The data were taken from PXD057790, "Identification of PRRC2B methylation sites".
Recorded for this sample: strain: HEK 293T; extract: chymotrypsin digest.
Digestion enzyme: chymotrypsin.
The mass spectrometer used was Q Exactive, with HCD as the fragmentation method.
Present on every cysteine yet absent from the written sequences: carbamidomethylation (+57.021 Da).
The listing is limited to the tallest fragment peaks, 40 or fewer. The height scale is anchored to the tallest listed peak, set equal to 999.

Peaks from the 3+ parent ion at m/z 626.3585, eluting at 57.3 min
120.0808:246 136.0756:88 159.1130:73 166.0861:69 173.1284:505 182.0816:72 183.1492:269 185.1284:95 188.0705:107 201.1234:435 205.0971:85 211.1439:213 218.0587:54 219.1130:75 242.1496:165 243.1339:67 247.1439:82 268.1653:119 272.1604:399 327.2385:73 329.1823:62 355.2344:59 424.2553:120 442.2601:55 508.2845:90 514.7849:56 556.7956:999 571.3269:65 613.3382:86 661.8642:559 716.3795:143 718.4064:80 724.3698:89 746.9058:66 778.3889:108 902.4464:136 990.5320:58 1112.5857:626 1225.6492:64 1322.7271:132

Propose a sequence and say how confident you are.
1) SLALGLPLPLGEHAGRIY - confident, 99%

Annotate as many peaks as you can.
556.7956,y10^2+
1112.5857,y10
661.8642,y12^2+
173.1284,a2
201.1234,b2
272.1604,b3
183.1492,LP-CO internal
211.1439,LP internal
242.1496,ALG internal
716.3795,y6
902.4464,y8
1322.7271,y12
424.2553,b5-H2O
268.1653,GLP internal
185.1284,LA internal
508.2845,y4
136.0756,imm Y
613.3382,y11^2+
718.4064,y13^2+
182.0816,y1
355.2344,LALG internal

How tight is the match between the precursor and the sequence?
Computed m/z 626.3596, giving -1.8 ppm error.

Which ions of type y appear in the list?
y1, y4, y6, y8, y10, y11, y12 and y13.